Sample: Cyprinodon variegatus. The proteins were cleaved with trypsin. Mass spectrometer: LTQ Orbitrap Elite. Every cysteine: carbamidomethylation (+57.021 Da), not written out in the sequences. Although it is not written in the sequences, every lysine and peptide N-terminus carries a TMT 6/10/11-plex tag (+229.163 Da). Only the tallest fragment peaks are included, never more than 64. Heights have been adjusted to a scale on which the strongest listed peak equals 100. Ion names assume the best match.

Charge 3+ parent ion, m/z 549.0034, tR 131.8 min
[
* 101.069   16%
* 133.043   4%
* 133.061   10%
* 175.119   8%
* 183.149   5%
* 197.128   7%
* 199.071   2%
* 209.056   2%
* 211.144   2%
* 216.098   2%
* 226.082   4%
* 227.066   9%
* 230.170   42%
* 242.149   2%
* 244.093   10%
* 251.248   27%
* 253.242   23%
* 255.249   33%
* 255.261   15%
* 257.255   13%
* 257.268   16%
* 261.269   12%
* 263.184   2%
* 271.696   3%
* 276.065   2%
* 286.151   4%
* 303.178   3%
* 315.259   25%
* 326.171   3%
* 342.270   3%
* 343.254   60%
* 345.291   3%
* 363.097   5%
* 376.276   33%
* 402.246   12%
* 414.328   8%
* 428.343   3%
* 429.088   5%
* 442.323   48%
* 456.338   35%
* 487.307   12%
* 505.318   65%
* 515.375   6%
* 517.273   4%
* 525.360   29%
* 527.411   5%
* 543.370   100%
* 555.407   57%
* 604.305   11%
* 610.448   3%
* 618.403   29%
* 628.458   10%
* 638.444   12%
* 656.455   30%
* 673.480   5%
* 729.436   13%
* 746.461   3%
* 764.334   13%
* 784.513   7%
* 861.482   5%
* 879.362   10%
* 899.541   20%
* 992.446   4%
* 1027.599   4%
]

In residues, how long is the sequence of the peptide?
It contains 10 residues.

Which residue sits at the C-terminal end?
That is lysine (K).

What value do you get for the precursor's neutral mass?
M = (m/z − 1.00728) × 3 = 1643.988 Da.

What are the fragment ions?
- y1 +K, 376.276
- y2 +E, 505.318
- y3 +L, 618.403
- y4 +Q, 746.461
- y5 +D, 861.482
- b1 +I, 343.254
- b2 +L, 456.338
- b3 +S, 543.370
- b4 +L, 656.455
- b5 +Q, 784.513
- b6 +D, 899.541
- b7 +Q, 1027.599
- y2-H2O, 487.307
- y4-NH3, 729.436
- b3-H2O, 525.360
- b4-H2O, 638.444
- a1, 315.259
- a2, 428.343
- a3, 515.375
- a4, 628.458
- internal QD-CO, 216.098
- internal LQ, 242.149
- internal QD, 244.093
- intact tag, 230.170

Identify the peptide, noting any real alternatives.
ILSLQDQLEK
Reliability: confident

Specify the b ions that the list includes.
b1, b2, b3, b4, b5, b6 and b7.